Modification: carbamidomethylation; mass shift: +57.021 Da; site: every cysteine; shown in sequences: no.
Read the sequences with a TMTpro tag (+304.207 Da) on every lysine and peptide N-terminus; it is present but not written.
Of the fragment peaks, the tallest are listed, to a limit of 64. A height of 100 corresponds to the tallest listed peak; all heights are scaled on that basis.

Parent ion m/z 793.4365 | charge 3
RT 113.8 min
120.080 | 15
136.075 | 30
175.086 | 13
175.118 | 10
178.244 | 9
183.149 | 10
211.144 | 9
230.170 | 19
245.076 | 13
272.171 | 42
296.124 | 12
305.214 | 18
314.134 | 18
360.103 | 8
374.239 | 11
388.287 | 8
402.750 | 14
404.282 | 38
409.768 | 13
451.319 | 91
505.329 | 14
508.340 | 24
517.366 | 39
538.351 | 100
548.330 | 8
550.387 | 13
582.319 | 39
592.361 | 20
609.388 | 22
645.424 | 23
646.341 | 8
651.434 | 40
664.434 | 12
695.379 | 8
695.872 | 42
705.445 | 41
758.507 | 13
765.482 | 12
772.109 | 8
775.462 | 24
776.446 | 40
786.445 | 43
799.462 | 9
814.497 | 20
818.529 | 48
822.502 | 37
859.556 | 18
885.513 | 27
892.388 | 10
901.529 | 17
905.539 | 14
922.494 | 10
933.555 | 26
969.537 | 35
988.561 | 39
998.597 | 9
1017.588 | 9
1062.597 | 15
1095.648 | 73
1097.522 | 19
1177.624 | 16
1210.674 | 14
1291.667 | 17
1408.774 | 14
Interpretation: TVSLLDEN(+0.98)NVSSYLSK (confidence 0.95)
Modified residues: deamidation on N8
Calculated monoisotopic mass: 2377.2874 Da
Precursor error: +0.1 ppm
Backbone bonds with an ion: 14 of 15
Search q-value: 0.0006
Measured neutral mass: 2377.288 Da
Stretches of unproven order: T1-V2
Annotation: 136.075 is imm. Y | 305.214 is whole tag | 360.103 is internal DEN(+0.98) | 451.319 is y1 | 505.329 is b2 | 538.351 is y2 | 592.361 is b3 | 651.434 is y3 | 705.445 is b4 | 814.497 is y4 | 818.529 is b5 | 901.529 is y5 | 933.555 is b6 | 988.561 is y6 | 1062.597 is b7 | 1177.624 is b8 | 1291.667 is b9

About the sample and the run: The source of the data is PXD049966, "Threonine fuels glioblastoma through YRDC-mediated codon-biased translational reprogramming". The biological source of the sample is Homo sapiens. Protein cleavage by trypsin. Fragmentation was carried out by HCD, with Orbitrap Fusion Lumos as the instrument.